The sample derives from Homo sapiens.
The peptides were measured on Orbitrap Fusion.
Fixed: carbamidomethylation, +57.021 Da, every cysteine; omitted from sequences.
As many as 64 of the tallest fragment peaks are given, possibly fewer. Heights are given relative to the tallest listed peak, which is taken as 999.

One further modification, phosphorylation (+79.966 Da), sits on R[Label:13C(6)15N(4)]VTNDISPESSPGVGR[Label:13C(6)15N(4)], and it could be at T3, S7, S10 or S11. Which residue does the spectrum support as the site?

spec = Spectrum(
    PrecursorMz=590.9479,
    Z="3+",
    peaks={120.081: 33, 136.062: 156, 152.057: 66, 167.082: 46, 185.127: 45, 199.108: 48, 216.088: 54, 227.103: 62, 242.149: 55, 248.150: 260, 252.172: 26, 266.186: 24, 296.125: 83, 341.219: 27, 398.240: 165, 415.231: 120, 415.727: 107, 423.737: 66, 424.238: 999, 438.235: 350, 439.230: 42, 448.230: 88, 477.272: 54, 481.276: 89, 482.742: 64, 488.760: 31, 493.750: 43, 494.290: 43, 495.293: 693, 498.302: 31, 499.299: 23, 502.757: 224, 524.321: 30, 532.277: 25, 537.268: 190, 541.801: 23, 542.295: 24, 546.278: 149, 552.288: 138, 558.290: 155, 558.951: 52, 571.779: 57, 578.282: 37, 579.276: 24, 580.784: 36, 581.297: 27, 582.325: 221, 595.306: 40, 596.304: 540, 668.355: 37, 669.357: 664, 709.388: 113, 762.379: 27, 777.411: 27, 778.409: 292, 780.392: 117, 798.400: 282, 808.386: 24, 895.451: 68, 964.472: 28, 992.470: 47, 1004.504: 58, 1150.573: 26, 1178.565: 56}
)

The position is S7, as in R[Label:13C(6)15N(4)]VTNDIS[Phospho]PESSPGVGR[Label:13C(6)15N(4)]. Ion evidence (y9++ at 448.230, y7 at 669.357 and y8 at 798.400) fits S7, not S10. b4 at 481.276, b5 at 596.304 and b6 at 709.388 will fit S7 but will not fit T3. Modification at S7 explains y6 at 582.325, y7 at 669.357 and y8 at 798.400; modification at S11 does not.

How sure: 0.99
Peak identities: 185.127 = y1 | 199.108 = internal PE-CO | 227.103 = internal PE | 242.149 = y2 | 248.150 = y5++ | 266.186 = b2 | 341.219 = y3 | 398.240 = y4 | 438.235 = b8-H3PO4++ | 448.230 = y9++ | 481.276 = b4 | 482.742 = y10-H3PO4++ | 495.293 = y5 | 502.757 = b9-H3PO4++ | 546.278 = b10-H3PO4++ | 558.290 = parent-H3PO4+++ | 579.276 = b5-NH3 | 582.325 = y6 | 596.304 = b5 | 669.357 = y7 | 709.388 = b6 | 778.409 = b7-H3PO4 | 780.392 = y8-H2O | 798.400 = y8 | 895.451 = y9 | 964.472 = y10-H3PO4 | 1004.504 = b9-H3PO4 | 1178.565 = b11-H3PO4